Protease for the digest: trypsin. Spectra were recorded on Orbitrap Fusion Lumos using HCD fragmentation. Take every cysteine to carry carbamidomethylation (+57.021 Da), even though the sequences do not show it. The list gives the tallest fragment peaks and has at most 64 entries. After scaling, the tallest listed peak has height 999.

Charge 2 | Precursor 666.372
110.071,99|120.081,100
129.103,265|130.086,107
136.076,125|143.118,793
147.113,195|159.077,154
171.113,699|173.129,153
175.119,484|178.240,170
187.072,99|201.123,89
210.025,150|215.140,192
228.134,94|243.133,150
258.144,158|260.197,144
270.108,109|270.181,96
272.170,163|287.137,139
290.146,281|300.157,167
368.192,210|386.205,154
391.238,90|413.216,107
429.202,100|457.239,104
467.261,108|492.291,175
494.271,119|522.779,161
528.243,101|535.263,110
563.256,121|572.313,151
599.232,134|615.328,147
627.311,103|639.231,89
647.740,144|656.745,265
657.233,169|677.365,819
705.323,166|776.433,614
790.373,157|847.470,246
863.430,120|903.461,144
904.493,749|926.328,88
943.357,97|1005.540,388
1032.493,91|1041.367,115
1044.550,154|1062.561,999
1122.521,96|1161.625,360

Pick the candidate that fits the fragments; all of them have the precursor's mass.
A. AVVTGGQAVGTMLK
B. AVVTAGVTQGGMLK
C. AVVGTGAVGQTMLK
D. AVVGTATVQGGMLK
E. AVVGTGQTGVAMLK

The answer is AVVGTGAVGQTMLK, option C.

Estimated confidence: 0.99
Peak labels:
mz,ion
129.10,y1-H2O
130.09,y1-NH3
143.12,a2
147.11,y1
159.08,internal GT
171.11,b2
228.13,internal GAV
258.14,internal VGT
260.20,y2
270.18,b3
287.14,internal GQT
386.21,internal VGQT
391.24,y3
467.26,b6-H2O
494.27,y10-H2O²⁺
522.78,y11-H2O²⁺
572.31,y12-H2O²⁺
677.37,y6
776.43,y7
847.47,y8
904.49,y9
1005.54,y10
1044.55,y11-H2O
1062.56,y11
1161.63,y12